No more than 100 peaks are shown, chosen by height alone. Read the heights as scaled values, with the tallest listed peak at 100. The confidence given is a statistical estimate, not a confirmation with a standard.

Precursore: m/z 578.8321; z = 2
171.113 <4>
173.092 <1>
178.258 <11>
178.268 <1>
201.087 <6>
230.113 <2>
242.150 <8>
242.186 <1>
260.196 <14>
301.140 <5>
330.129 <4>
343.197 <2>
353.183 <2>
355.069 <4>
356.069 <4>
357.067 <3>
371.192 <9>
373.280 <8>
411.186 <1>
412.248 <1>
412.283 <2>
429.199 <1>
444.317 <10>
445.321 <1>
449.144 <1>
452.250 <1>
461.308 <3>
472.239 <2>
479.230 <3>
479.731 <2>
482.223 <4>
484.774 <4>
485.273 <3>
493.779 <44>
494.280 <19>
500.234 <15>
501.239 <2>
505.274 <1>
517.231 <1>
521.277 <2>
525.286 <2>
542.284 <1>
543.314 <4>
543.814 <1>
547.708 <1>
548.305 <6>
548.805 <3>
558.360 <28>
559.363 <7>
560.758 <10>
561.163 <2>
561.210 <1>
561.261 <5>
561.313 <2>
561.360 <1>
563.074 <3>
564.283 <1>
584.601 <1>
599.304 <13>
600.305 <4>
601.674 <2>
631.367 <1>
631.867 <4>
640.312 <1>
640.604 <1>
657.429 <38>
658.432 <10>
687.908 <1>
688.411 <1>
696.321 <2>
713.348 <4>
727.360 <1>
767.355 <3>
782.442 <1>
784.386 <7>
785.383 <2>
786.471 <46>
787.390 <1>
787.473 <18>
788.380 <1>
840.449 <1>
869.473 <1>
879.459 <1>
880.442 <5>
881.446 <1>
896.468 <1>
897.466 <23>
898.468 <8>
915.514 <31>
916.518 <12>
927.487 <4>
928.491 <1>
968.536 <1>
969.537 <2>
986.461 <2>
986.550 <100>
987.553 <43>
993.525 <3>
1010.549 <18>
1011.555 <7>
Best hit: AVAEEVNAILK, confident
PTMs: none
Precursor mass error: -0.3 ppm
Bond coverage: 10 of 10
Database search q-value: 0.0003
Precursor neutral mass: 1155.650 Da
Stretches of unproven order: none
Identified fragments: 171.113 -> b2, 173.092 -> int AE-CO, 201.087 -> int AE, 242.150 -> b3, 242.186 -> y2-H2O, 260.196 -> y2, 330.129 -> int AEE, 343.197 -> a4, 353.183 -> b4-H2O, 371.192 -> b4, 373.280 -> y3, 429.199 -> int VAEE, 444.317 -> y4, 445.321 -> y4 iso1, 472.239 -> a5, 482.223 -> b5-H2O, 484.774 -> y9-H2O++, 485.273 -> y9-H2O++ iso1, 493.779 -> y9++, 494.280 -> y9++ iso1, 500.234 -> b5, 501.239 -> b5 iso1, 543.314 -> y10++, 543.814 -> y10++ iso1, 558.360 -> y5, 559.363 -> y5 iso1, 599.304 -> b6, 600.305 -> b6 iso1, 657.429 -> y6, 658.432 -> y6 iso1, 696.321 -> b7-NH3, 713.348 -> b7, 767.355 -> b8-NH3, 784.386 -> b8, 785.383 -> b8 iso1, 786.471 -> y7, 787.473 -> y7 iso1, 869.473 -> a9, 879.459 -> b9-H2O, 880.442 -> b9-NH3, 881.446 -> b9-NH3 iso1, 897.466 -> b9, 898.468 -> b9 iso1, 915.514 -> y8, 916.518 -> y8 iso1, 968.536 -> y9-H2O, 986.550 -> y9, 987.553 -> y9 iso1, 993.525 -> b10-NH3, 1010.549 -> b10, 1011.555 -> b10 iso1

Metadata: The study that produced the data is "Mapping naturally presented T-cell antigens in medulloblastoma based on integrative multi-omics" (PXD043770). The sample is from Homo sapiens. Digestion enzyme: none used. Precursors were fragmented using CID; instrument: Orbitrap Fusion Lumos.